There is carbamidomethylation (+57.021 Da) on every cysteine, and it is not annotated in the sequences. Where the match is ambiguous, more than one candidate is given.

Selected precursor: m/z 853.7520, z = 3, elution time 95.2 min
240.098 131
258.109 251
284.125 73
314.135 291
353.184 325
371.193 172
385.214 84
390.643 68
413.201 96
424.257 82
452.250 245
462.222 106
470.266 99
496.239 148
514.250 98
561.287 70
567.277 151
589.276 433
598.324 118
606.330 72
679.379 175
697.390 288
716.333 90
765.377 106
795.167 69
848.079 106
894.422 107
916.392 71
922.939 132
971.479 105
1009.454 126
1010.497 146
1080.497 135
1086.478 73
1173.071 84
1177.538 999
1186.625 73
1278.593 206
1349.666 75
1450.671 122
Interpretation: EQLVQVPTDVTATPADEGFVAEDK
Assignment confidence: confident, 99%
Close rivals: none
Mods: none
Formula: C111H175N27O42
Mass error: -1.8 ppm
Share of listed intensity explained: 80%
Source protein: Vacuolar protein sorting-associated protein 13 (RvY_17060-1, A0A1D1W7X1)
Position in protein: 1037-1060
Organism: Ramazzottius varieornatus
Stretches of unproven order: E1-Q2, P7-V10, T11-A12, G18-F19, A21-K24
Peak annotations:
462.22,y4
561.29,y5
765.38,y7
894.42,y8
1009.45,y9
1080.50,y10
1177.54,y11
589.28,y11^2
1278.59,y12
1450.67,y14
258.11,b2
371.19,b3
470.27,b4
598.32,b5
697.39,b6
922.94,y18-H2O^2
240.10,b2-H2O
353.18,b3-H2O
452.25,b4-H2O
679.38,b6-H2O
848.08,parent-NH3^3
284.13,int(PAD)
314.14,int(PTD)
413.20,int(VPTD)
424.26,int(VQVP)
514.25,int(PTDVT)

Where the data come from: The study covers Ramazzottius varieornatus and Hypsibius exemplaris. Conditions of this sample: material: storage cells; treatment: starved 48 h. The digestion used trypsin. Instrument: Orbitrap Exploris 480 (fragmentation by HCD).